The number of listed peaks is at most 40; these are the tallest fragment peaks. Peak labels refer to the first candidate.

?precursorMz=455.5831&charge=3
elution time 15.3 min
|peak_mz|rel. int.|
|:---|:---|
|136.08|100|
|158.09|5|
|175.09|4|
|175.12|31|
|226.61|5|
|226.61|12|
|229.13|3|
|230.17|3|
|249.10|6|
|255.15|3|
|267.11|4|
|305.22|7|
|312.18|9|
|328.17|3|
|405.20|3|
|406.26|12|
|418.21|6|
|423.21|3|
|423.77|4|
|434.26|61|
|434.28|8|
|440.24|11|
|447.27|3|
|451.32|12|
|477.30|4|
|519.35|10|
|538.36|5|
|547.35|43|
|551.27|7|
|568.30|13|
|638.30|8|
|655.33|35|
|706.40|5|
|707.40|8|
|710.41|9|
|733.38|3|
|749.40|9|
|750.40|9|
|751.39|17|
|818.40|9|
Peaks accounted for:
mz,ion
136.08,immonium Y
158.09,y1-17
175.12,y1
305.22,whole tag
312.18,y2
328.17,y5^2
406.26,a1
423.21,y3-17
434.26,b1
440.24,y3
519.35,a2
547.35,b2
551.27,y4-17
568.30,y4
638.30,y5-17
655.33,y5
710.41,b3
818.40,y6
Call: (+304.21)-ELYSQQHR, probability 99%
Calculated monoisotopic mass: 1363.7169 Da | Bonds covered: 7 of 7 | From protein: Nuclear receptor coactivator 1 (Ncoa1, P70365) | Neutral mass: 1363.727 Da | Order not shown by the fragments: none

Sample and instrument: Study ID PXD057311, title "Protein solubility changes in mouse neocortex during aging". The analysed material came from Mus musculus. The sample: run type: fraction series; material: neocortex; fraction: basic pH fraction 54. Enzyme: trypsin. Instrument = Orbitrap Exploris 480; fragmentation = HCD.